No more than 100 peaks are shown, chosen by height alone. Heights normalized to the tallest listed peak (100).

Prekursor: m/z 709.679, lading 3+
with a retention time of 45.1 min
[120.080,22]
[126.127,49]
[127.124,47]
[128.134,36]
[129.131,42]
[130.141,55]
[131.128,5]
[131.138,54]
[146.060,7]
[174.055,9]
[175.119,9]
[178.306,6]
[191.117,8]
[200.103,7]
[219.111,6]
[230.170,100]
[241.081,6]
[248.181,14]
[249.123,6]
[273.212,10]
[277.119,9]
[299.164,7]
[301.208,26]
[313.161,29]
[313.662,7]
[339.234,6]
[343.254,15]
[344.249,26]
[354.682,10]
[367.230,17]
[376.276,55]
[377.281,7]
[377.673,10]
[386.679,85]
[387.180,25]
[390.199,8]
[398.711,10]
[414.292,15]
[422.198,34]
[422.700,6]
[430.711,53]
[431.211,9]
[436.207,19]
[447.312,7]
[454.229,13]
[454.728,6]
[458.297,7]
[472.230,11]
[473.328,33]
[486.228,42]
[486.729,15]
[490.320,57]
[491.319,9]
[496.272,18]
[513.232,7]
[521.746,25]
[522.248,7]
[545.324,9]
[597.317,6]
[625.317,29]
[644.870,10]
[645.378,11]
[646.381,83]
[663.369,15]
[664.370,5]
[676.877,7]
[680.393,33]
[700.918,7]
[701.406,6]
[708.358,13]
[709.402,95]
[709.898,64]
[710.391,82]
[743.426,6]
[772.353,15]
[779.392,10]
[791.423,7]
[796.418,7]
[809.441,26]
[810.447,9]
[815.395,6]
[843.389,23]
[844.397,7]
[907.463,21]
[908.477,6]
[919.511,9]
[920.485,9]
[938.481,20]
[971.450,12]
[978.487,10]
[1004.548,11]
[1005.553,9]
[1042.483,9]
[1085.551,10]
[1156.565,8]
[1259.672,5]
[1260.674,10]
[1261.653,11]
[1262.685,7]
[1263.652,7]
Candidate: [TMT6plex]-HEEM[Oxidation]AQAFEEW[Trp->Kynurenin]NK[TMT6plex], good
Source protein: 6-phosphogluconate dehydrogenase, decarboxylating (Pgd, Q9DCD0)
Location: 213-225
Labelled peaks: 230.170 is cleaved tag, 386.679 is b4(2+), 490.320 is y2, 376.276 is y1, 130.141 is tag reporter, 131.138 is tag reporter, 126.127 is tag reporter, 127.124 is tag reporter, 486.228 is b6(2+), 129.131 is tag reporter, 128.134 is tag reporter, 422.198 is b5(2+), 680.393 is y3, 313.161 is b3(2+), 625.317 is b3, 809.441 is y4, 387.180 is b4(2+) 13C, 521.746 is b7(2+), 843.389 is b5, 120.080 is imm(F), 938.481 is y5, 496.272 is b2, 367.230 is b1, 486.729 is b6(2+) 13C, 772.353 is b4, 663.369 is y3-NH3, 971.450 is b6, 978.487 is b7-CH4SO, 1085.551 is y6, 377.673 is b4-H2O(2+), 779.392 is b5-CH4SO, 277.119 is int. FE, 1042.483 is b7, 810.447 is y4 13C, 491.319 is y2 13C, 191.117 is int. AF-CO, 791.423 is y4-H2O, 377.281 is y1 13C, 844.397 is b5 13C, 522.248 is b7(2+) 13C, 200.103 is int. AQ, 513.232 is b7-NH3(2+), 313.662 is b3(2+) 13C, 339.234 is a1, 422.700 is b5(2+) 13C, 597.317 is a3, 815.395 is a5, 249.123 is int. FE-CO, 219.111 is int. AF, 664.370 is y3-NH3 13C

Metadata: The study covers Homo sapiens and Mus musculus. Sample details: method: TMT isobaric labelling, high pH reversed-phase fractionation, nanoLC-MS/MS DDA; fraction: fraction 11. Proteins were proteolysed with trypsin. Note that fragmentation was by HCD.